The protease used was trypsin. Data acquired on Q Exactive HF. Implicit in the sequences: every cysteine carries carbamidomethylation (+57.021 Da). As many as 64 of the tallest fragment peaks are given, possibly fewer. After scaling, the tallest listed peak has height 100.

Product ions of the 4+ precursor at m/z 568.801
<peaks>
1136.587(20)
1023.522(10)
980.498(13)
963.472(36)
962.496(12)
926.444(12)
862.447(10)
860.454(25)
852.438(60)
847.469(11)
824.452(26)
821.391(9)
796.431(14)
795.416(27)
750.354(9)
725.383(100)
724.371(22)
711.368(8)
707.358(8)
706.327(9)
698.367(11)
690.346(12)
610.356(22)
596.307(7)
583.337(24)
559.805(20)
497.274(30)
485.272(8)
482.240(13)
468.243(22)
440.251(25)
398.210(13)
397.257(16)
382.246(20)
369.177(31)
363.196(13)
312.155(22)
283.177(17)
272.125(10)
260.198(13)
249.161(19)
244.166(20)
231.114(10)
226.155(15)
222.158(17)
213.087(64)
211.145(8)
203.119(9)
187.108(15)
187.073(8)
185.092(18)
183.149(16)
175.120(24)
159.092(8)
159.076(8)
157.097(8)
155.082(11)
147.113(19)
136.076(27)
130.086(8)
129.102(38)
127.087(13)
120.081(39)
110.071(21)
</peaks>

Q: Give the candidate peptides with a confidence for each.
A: PKVDIDVPDVDVQGPDWHLK
P(correct): 0.90
Also possible: -

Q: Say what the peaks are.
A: 852.438 y_7+, 129.102 y_1-H2O+, 963.472 y_8-NH3+, 795.416 y_6+, 440.251 b_4+, 583.337 y_4+, 312.155 int. DVP, 110.071 Imm-H, 1136.587 prec++, 147.113 y_1+, 397.257 y_3+, 226.155 b_2+, 398.210 y_6++, 980.498 y_8+, 482.240 y_8-NH3++, 260.198 y_2+, 698.367 y_5+, 130.086 y_1-NH3+, 159.092 Imm-W

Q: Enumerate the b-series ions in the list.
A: b2 and b4.

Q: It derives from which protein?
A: Neuroblast differentiation-associated protein AHNAK (AHNAK, Q09666), residues 4168 to 4187.